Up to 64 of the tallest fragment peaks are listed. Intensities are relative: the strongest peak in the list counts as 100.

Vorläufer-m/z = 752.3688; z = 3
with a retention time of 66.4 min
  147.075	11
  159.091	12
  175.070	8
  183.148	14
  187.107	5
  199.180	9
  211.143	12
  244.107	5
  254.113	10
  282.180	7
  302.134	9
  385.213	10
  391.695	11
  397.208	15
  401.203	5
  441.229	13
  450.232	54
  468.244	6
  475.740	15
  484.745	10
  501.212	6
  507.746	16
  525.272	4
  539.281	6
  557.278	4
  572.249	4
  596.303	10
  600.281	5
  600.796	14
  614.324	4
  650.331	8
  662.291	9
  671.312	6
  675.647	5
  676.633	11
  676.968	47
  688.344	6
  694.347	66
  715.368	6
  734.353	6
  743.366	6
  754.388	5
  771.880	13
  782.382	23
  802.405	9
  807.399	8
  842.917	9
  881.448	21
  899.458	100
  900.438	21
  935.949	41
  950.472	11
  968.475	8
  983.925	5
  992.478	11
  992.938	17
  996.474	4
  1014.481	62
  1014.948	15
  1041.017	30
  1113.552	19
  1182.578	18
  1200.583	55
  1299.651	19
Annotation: y5 at 614.324 | y6 at 715.368 | y7 at 802.405 | y8 at 899.458 | y8^2 at 450.232 | y9 at 1014.481 | y9^2 at 507.746 | y10 at 1113.552 | y10^2 at 557.278 | y11 at 1200.583 | y11^2 at 600.796 | y12 at 1299.651 | y12^2 at 650.331 | y13^2 at 743.366 | y14^2 at 771.880 | y15^2 at 807.399 | y16^2 at 842.917 | y17^2 at 900.438 | y18^2 at 935.949 | y20^2 at 1041.017 | y20^3 at 694.347 | b2 at 175.070 | y8-18 at 881.448 | y8-18^2 at 441.229 | y9-18 at 996.474 | y11-18 at 1182.578 | b3-18 at 254.113 | a2 at 147.075 | int(PL-28) at 183.148 | int(VS) at 187.107 | int(PL) at 211.143 | int(GW) at 244.107 | int(PLA) at 282.180 | int(SVD) at 302.134 | int(PLAD) at 397.208 | int(VSVD) at 401.203 | int(PLADA) at 468.244 | int(PLADAA) at 539.281 | W immonium at 159.091
Likeliest peptide: SSPLADAAGWVSVDPSTTQHTK
Confidence: 0.99
Precursor mass error: -0.9 ppm
Observed mass: 2254.085 Da
Residues whose order the peaks leave open: P3-L4, T18-K22

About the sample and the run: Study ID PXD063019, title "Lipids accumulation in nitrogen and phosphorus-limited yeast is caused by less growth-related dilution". Organisms in this study: Yarrowia lipolytica and Rhodotorula toruloides. Conditions of this sample: strain: IFO0880; material: cells; method: label-free data-dependent acquisition, Orbitrap Fusion Lumos. Protein cleavage by trypsin. Acquired with HCD fragmentation.